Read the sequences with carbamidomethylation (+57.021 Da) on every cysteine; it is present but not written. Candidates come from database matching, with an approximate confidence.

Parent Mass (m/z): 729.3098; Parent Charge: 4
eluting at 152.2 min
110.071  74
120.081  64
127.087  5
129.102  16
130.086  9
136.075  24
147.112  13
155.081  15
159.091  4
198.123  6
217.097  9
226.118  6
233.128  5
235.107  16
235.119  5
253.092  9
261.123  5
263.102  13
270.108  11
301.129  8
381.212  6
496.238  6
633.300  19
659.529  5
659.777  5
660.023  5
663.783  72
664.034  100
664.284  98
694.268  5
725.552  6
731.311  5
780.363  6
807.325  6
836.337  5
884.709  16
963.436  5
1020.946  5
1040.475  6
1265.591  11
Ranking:
* FDPGDNNNDSCLYHPGAPYFHDAYK, 0.90
PTMs: only the fixed ones
Error: +0.4 ppm
Cleavages seen: 10 of 24
Protein: BMA-CHP-1, isoform b (Bma-chp-1, A0A0K0JRP1)
Position in protein: 52-76
Neutral mass: 2913.210 Da
Peak labels:
110.071  imm. H
120.081  imm. F
127.087  int(PG-CO)
129.102  y_1-H2O
130.086  y_1-NH3
136.075  imm. Y
147.112  y_1
155.081  int(PG)
226.118  int(PGA)
233.128  int(PY-CO)
235.107  a_2
235.119  int(HP)
253.092  int(HD)
261.123  int(PY)
263.102  b_2
270.108  int(DPG)
301.129  int(YH)
381.212  y_3
496.238  y_4
633.300  y_5
663.783  y_23 4+
664.034  y_23 4+ isotope
664.284  y_23 4+ 2nd isotope
731.311  int(PYFHDA)
780.363  y_6
884.709  y_23 3+
963.436  y_16 2+
1020.946  y_17 2+
1040.475  y_8
1265.591  y_11

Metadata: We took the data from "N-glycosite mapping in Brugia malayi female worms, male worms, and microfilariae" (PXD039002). The sample is from Brugia malayi. The protein sample was treated with trypsin for digestion. Instrument used: Q Exactive.